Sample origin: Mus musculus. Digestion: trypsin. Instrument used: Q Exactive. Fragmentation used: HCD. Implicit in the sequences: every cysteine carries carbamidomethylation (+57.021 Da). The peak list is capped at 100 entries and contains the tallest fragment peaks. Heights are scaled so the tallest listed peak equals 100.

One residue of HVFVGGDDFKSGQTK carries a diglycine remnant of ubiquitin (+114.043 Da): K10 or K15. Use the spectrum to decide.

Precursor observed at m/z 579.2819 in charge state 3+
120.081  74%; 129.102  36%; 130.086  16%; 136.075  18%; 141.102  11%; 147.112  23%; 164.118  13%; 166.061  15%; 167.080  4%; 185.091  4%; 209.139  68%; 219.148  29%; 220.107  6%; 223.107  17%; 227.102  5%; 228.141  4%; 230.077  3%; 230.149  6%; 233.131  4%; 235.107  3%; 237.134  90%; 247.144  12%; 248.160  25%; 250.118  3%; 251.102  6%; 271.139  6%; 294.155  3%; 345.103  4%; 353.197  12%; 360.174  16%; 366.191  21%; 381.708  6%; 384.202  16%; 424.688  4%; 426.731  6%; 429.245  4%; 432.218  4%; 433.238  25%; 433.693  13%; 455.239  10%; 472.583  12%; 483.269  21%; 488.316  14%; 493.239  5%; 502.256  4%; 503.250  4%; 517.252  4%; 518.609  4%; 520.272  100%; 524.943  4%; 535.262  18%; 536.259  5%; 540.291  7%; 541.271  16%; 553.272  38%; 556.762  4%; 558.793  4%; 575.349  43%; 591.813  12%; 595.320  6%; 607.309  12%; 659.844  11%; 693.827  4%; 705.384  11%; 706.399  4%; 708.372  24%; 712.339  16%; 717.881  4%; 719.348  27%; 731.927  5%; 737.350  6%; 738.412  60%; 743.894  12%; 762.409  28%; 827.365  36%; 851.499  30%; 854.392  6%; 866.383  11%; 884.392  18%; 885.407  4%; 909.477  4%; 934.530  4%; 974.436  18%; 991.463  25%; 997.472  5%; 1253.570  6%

The modification is placed on K10, which gives HVFVGGDDFK[GG]SGQTK. There is a fit between y2 at 248.160, y4 at 433.238 and y5 at 520.272 and K10, and none between y2 at 248.160, y4 at 433.238 and y5 at 520.272 and K15.

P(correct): 0.99
Fragment ions:
y5 520.27
b2 237.13
Imm-F 120.08
a2 209.14
b8 827.37
y1-H2O 129.10
int. VF-CO 219.15
y6 762.41
y2 248.16
y4 433.24
y1 147.11
b4 483.27
b3-H2O 366.19
b9 974.44
y1-NH3 130.09
b3 384.20
b7 712.34
int. VF 247.14
y7^2 455.24
b5 540.29
y6^2 381.71
y2-H2O 230.15
y11 1253.57
y7 909.48
b4-H2O^2 233.13
y5-NH3 503.25
y5-H2O 502.26
int. GGDD 345.10
int. GGD 230.08